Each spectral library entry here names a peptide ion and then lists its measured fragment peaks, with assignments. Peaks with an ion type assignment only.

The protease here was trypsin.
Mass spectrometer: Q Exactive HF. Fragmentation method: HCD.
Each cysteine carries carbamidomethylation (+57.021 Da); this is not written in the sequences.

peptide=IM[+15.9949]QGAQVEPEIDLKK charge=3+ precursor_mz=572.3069
101.071; 0.07 = imm Q
102.055; 0.26 = imm E
129.102; 0.35 = y1-H2O
130.086; 0.06 = y1-NH3
147.113; 0.15 = y1
257.124; 0.05 = internal QGA
261.128; 0.06 = b2
275.209; 0.06 = y2
385.185; 0.05 = internal QGAQ
388.292; 0.06 = y3
421.752; 0.33 = y7++
455.214; 0.18 = internal VEPE
477.267; 0.15 = y8-H2O++
503.314; 0.07 = y4
517.244; 0.19 = b5
568.299; 0.07 = internal PEIDL
628.280; 0.05 = b6-NH3
645.302; 0.53 = b6
744.370; 0.18 = b7
801.406; 0.07 = y14++
842.499; 1.00 = y7
971.539; 0.14 = y8
Chance of being right: 0.99